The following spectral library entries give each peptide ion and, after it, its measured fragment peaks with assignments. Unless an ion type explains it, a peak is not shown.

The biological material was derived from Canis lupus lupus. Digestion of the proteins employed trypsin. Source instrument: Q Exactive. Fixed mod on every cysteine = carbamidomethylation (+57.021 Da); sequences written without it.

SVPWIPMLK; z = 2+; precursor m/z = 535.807
  84.081[11%] immonium K-NH3
  86.097[34%] immonium L/I
  104.053[5%] immonium M
  129.102[17%] y1-H2O
  130.086[9%] y1-NH3
  147.112[23%] y1
  159.091[5%] immonium W
  159.112[82%] a2
  187.107[19%] b2
  211.143[3%] int(IP)
  229.099[9%] int(PM)
  242.186[3%] y2-H2O
  256.143[26%] int(PW-CO)
  260.196[15%] y2
  284.138[63%] int(PW)
  342.183[19%] int(IPM)
  391.235[5%] y3
  397.223[22%] int(PWI)
  442.755[97%] y7^2+
  455.269[3%] int(IPML)
  470.279[4%] y4-H2O
  488.289[100%] y4
  494.273[6%] int(PWIP)
  601.372[36%] y5
  625.314[12%] int(PWIPM)
  738.398[6%] int(PWIPML)
  787.452[36%] y6
  884.504[21%] y7
Confidence in the match: 99%